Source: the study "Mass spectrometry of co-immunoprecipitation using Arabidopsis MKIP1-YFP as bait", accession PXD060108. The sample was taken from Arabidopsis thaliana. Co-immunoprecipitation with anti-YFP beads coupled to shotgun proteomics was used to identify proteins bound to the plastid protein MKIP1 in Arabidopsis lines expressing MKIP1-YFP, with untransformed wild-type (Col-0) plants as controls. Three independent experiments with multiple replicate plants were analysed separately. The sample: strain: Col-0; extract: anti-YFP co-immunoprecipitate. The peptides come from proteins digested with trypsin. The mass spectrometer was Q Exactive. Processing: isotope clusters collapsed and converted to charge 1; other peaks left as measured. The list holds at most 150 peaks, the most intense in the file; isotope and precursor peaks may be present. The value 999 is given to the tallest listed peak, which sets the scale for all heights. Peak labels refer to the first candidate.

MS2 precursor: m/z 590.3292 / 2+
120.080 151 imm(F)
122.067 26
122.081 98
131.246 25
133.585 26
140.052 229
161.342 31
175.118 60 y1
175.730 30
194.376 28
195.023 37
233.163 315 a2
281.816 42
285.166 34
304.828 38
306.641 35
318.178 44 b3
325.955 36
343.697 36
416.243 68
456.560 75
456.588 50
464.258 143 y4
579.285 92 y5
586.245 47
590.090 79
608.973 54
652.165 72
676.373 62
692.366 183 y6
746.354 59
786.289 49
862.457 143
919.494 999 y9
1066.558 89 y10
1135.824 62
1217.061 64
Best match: LFGGLLDFAAR
P(correct): 99%
Modified residues: none | Chemical formula: C56H86N14O14 | Monoisotopic mass: 1178.6448 Da | Precursor mass error: -0.8 ppm | Intensity explained: 56% | Stretches of unproven order: G4-L5, F8-A10